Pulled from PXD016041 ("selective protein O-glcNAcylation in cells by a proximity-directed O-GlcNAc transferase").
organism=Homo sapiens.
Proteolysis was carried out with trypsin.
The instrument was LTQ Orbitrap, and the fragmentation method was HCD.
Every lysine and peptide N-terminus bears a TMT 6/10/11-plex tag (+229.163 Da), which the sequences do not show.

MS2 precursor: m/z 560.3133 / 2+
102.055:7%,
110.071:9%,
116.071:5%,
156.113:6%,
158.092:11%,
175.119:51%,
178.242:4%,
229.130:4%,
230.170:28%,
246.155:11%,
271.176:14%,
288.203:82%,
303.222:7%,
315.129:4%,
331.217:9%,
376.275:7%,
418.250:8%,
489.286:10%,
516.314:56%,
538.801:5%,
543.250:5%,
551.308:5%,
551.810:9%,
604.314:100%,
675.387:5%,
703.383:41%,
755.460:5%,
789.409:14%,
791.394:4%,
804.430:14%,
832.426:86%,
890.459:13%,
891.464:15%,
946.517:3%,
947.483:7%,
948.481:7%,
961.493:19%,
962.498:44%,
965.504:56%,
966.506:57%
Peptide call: TSADVEIR
ID confidence: 0.99
Formula: C44[13C]4H83N12[15N]O17
Calculated monoisotopic mass: 1118.6134 Da
Precursor mass error: -1.2 ppm
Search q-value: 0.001
Protein: Helicase SRCAP (SRCAP, Q6ZRS2)
Protein's organism: Homo sapiens
Order not fixed by the main ion series: none
What each peak is: 102.055 (imm E); 158.092 (y1-NH3); 175.119 (y1); 230.170 (cleaved tag); 271.176 (y2-NH3); 288.203 (y2); 303.222 (a1); 331.217 (b1); 418.250 (b2); 489.286 (b3); 516.314 (y4); 551.308 (precursor-H2O^2); 604.314 (b4); 675.387 (a5); 703.383 (b5); 789.409 (y7); 804.430 (a6); 832.426 (b6)